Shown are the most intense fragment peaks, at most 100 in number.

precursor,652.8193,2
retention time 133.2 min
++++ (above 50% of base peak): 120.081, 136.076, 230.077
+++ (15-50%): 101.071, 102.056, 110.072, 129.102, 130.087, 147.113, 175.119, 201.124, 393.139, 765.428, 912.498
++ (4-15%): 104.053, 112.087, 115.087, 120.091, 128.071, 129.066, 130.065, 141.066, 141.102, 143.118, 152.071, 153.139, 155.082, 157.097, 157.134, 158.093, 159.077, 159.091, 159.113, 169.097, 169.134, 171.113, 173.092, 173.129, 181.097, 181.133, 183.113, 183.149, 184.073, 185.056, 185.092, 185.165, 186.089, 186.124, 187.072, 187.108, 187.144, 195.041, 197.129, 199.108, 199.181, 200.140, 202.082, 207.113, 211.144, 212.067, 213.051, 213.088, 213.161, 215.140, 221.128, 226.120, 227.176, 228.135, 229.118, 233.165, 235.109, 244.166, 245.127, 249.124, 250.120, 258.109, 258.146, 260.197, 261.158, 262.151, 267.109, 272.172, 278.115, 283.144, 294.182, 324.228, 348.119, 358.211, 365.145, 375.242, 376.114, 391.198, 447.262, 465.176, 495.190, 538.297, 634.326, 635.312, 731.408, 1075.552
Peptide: DNYFINYLSR
P(correct): 99%
Alternatives: nothing close
Modifications: none | Molecular formula: C60H85N15O18 | Precursor mass error: +3.3 ppm | Matched intensity: 50% | Source protein: HID-1 (hid-1, G5EG65) | Neutral mass: 1303.624 Da | Order taken from the database: D1-N2, I5-N6
Assignments: y1 = 175.12; y2 = 262.15; y3 = 375.24; y4 = 538.30; y6 = 765.43; y7 = 912.50; y8 = 1075.55; b2 = 230.08; b3 = 393.14; y1-NH3 = 158.09; y2-NH3 = 245.13; y3-NH3 = 358.21; y5-H2O = 634.33; y5-NH3 = 635.31; b2-H2O = 212.07; b2-NH3 = 213.05; b3-NH3 = 376.11; a2 = 202.08; a3 = 365.15; LS-CO internal = 173.13; LS-H2O internal = 183.11; IN-CO internal = 200.14; LS internal = 201.12; IN internal = 228.14; FI-CO internal = 233.17; NY-CO internal = 250.12; FI internal = 261.16; NY internal = 278.12; INY internal = 391.20; immonium R-NH3 = 112.09; immonium F = 120.08; immonium Y = 136.08

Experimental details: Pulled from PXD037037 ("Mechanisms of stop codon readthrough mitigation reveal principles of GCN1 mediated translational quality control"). The study's record names Caenorhabditis elegans and Homo sapiens. The peptides result from digestion with trypsin. For these measurements the instrument was Q Exactive HF and fragmentation was done by HCD.